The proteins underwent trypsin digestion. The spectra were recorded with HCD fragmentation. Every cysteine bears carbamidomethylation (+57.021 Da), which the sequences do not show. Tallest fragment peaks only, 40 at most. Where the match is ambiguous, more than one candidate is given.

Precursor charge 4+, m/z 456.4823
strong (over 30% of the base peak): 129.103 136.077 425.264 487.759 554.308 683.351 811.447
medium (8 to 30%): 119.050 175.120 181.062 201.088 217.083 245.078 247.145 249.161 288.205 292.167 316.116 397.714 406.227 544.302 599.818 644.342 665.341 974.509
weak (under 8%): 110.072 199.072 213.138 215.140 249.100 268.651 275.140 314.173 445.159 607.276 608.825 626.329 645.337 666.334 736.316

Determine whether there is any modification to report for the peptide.
Yes. Modification list: deamidation on Q6.

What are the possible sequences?
YKDEAQ[Deamidated]LYKEEHLR [0.98]

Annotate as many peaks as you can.
110.072 (imm. H), 136.077 (imm. Y), 175.120 (y1), 201.088 (int(EA)), 213.138 (y3^2), 217.083 (int(DE-28)), 245.078 (int(DE)), 268.651 (y4-18^2), 275.140 (b2-17), 288.205 (y2), 292.167 (b2), 314.173 (int(AQ[Deamidated]L)), 316.116 (int(DEA)), 397.714 (y6-17^2), 406.227 (y6^2), 425.264 (y3), 445.159 (int(DEAQ[Deamidated])), 487.759 (y7^2), 544.302 (y8^2), 554.308 (y4), 599.818 (y9-18^2), 607.276 (b5), 608.825 (y9^2), 644.342 (y10^2), 665.341 (y5-18), 683.351 (y5), 736.316 (b6), 811.447 (y6), 974.509 (y7)

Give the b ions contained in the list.
b2, b5 and b6.

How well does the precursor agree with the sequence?
Theoretical m/z = 456.4797, thus error = +5.7 ppm.

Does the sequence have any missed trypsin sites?
2 skipped, after K2 and K9.